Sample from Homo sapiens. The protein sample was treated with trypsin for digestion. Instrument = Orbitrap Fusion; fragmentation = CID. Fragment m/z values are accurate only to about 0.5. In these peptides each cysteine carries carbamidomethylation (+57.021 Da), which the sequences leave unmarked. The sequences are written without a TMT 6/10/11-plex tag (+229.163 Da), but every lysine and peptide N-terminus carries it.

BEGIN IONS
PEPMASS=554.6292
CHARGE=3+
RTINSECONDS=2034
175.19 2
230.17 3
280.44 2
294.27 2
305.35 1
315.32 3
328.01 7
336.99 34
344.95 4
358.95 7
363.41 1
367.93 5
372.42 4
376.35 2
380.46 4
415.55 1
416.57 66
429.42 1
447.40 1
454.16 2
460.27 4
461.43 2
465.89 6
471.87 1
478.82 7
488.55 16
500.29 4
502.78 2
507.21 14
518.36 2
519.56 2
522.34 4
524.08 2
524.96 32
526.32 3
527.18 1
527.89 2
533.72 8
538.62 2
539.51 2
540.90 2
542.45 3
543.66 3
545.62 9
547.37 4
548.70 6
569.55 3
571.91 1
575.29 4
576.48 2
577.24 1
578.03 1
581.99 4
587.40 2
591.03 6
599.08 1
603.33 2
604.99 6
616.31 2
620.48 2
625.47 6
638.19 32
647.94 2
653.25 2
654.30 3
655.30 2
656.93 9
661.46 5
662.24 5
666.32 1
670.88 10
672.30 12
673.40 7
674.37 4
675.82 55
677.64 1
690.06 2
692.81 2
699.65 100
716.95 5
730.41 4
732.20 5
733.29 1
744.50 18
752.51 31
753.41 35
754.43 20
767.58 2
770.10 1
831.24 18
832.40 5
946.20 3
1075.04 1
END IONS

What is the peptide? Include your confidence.
KEDVYSCFR, probability 99%

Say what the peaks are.
416.57: y6^2+ or b3^2+, 831.24: y6, 744.50: b8^2+, 670.88: b7^2+, 591.03: b6^2+, 465.89: b4^2+, 832.40: y6 M+1, 732.20: y5, 547.37: b5^2+, 587.40: b1, 733.29: y5 M+1

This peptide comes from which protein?
Dihydroxyacetone phosphate acyltransferase (GNPAT, O15228), residues 507 to 515.

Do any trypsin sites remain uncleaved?
Uncut after K1; total 1.

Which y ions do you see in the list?
y5 and y6.

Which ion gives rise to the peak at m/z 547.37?
The peak at m/z 547.37 comes from b5^2+, that is, the first 5 residues (KEDVY), charge 2+.